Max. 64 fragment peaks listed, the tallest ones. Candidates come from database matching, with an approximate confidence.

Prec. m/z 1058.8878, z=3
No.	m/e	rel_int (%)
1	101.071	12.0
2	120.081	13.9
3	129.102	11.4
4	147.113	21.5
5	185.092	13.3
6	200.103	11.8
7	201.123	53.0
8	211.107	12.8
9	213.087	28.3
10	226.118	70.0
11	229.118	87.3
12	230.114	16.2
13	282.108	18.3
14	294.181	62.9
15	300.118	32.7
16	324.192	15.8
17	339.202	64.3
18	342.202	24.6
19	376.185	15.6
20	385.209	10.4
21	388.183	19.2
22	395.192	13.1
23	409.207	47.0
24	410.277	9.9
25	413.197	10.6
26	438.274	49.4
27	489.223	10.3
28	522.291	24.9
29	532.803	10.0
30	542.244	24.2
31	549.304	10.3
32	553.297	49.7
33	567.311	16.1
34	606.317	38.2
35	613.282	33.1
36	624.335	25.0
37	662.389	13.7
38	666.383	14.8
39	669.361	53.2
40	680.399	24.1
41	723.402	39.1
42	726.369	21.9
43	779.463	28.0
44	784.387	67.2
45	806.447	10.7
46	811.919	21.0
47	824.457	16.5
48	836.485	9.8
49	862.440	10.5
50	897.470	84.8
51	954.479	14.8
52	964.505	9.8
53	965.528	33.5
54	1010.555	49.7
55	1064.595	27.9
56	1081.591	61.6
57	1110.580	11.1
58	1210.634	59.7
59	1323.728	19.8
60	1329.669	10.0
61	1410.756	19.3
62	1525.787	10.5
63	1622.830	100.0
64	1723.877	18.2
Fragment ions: y1 at 147.113, y2 at 294.181, y3 at 409.207, y4 at 522.291, y5 at 669.361, y6 at 784.387, y7 at 897.470, y8 at 1010.555, y9 at 1081.591, y10 at 1210.634, y12 at 1410.756, y13 at 1525.787, y14 at 1622.830, y14++ at 811.919, y15 at 1723.877, y15++ at 862.440, b2 at 229.118, b3 at 342.202, b5 at 567.311, b6 at 680.399, b7 at 779.463, b9 at 965.528, b10 at 1064.595, y1-H2O at 129.102, b2-H2O at 211.107, b3-H2O at 324.192, b5-H2O at 549.304, b6-H2O at 662.389, a2 at 201.123, int(PD-CO) at 185.092, int(AQ) at 200.103, int(PD) at 213.087, int(PQ) at 226.118, int(QT) at 230.114, int(PDS-H2O) at 282.108, int(PDS) at 300.118, int(LPQ) at 339.202, int(LDF) at 376.185, int(VDAV) at 385.209, int(TSAQ) at 388.183, int(VLPQ) at 438.274, int(PDSLE) at 542.244, int(PQLVD) at 553.297, int(PDSLEA) at 613.282, int(PQLVDA) at 624.335, Q immonium at 101.071, F immonium at 120.081
Proposed sequence: EVLPQLVDAVTSAQTPDSLEAILDFLDFK [0.99]
Modifications: none
Chemical formula: C144H228N32O48
Calculated monoisotopic mass: 3173.6384 Da
Precursor error: +1.0 ppm
Cleavages seen: 21 of 28
Taxon: Mus musculus
Observed mass: 3173.642 Da
Residues the ladder does not order: E1-V2, P4-Q5, D8-A9, T11-Q14, S18-L19

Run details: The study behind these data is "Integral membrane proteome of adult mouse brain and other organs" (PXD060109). The sample was obtained from Mus musculus. Sample details: genotype: wild type; material: intestine; extract: integral membrane fraction (carbonate-extracted); time: adult. Enzyme used for proteolysis: trypsin.